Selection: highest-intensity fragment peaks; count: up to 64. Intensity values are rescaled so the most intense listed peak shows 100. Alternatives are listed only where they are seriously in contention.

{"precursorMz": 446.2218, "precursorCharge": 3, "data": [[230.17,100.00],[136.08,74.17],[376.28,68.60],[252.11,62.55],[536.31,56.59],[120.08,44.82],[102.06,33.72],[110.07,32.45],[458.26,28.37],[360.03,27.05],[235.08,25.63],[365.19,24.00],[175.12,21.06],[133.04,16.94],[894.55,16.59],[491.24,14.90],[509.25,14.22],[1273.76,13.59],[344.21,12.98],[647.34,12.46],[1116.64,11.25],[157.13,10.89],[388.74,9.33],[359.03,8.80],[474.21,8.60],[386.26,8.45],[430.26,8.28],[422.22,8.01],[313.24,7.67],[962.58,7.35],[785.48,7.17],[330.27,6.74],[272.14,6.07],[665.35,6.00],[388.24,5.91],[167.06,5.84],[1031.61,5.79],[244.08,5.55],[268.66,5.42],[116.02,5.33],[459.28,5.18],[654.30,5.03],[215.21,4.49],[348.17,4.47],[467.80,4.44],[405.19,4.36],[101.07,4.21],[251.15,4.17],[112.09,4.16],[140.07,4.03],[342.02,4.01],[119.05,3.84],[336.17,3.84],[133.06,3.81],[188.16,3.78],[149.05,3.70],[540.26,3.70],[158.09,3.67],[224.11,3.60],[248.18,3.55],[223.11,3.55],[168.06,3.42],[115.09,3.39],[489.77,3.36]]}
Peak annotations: 376.28 = y1 +K(tmt) | 536.31 = y2 +C(cam) | 268.66 = y2²⁺ | 665.35 = y3 +E | 252.11 = b2 +NH | 365.19 = b3 +L | 422.22 = b4 +G | 509.25 = b5 +S | 647.34 = y3-H2O | 235.08 = b2-NH3 | 348.17 = b3-NH3 | 405.19 = b4-NH3 | 491.24 = b5-H2O | 654.30 = b6-H2O | 224.11 = a2 | 251.15 = HL internal | 102.06 = imm(E) | 110.07 = imm(H) | 133.04 = imm(C(cam)) | 136.08 = imm(Y) | 230.17 = tag ion
Candidates:
1. NHLGSYEC(cam)K(tmt), 0.99
Modifications: carbamidomethylation on C8 and a TMT 6/10/11-plex tag on K9
Chemical formula: C54[13C]4H90N15[15N]O18S
Calculated monoisotopic mass: 1335.6444 Da
Intensity explained: 61%
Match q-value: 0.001
Organism: Homo sapiens
Precursor neutral mass: 1335.644 Da
Order not fixed by the main ion series: N1-H2

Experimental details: Material from Homo sapiens was analysed. Conditions of this sample: strain: iPSC line with NKX2-1 GFP and SFTPC tdTomato reporters; material: iPSC-derived alveolar epithelial type 2 cells; genotype: doxycycline-inducible KRAS G12D in AAVS1; extract: whole proteome; tmt mix: doxycycline vs vehicle. Enzyme used for proteolysis: trypsin. The instrument used was Q Exactive HF-X. Charge deconvolution was applied to those fragments whose charge was readable.